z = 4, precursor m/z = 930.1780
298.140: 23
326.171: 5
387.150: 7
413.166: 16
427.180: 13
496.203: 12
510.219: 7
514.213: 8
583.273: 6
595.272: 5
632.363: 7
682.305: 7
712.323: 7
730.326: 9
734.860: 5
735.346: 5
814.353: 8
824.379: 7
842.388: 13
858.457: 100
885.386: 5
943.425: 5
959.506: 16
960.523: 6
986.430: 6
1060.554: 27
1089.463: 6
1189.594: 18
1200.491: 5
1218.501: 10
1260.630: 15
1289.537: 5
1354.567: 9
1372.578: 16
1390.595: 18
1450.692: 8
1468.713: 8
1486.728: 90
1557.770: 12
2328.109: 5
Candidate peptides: {"ESTSPVETEEEATPAEDTVSAAPEAETTPEAEATLK": 0.90}
Elemental formula: C154H245N37O69
Matched intensity: 80%
Bonds covered: 13 of 35
Organism: Sordaria macrospora
Neutral mass: 3716.683 Da
Annotated peaks: 632.363 [y6]; 858.457 [y8]; 959.506 [y9]; 1060.554 [y10]; 1189.594 [y11]; 1260.630 [y12]; 1486.728 [y14]; 1557.770 [y15]; 2328.109 [y23]; 730.326 [b7]; 1089.463 [b10]; 1218.501 [b11]; 1289.537 [b12]; 1390.595 [b13]; 1468.713 [y14-H2O]; 734.860 [y14-H2O^2]; 387.150 [b4-H2O]; 583.273 [b6-H2O]; 1200.491 [b11-H2O]; 1372.578 [b13-H2O]; 298.140 [internal-PAE]; 326.171 [internal-PVE]; 413.166 [internal-PAED]; 427.180 [internal-PEAE]; 514.213 [internal-PAEDT]

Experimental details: The sample derives from Sordaria macrospora. Sample details: strain: R19027 (wild type); genotype: wild type; genome: PRJNA391581; material: mycelium; time: 7 days; medium: BMM liquid medium; method: trypsin digestion, pH 8. Proteins were proteolysed with trypsin.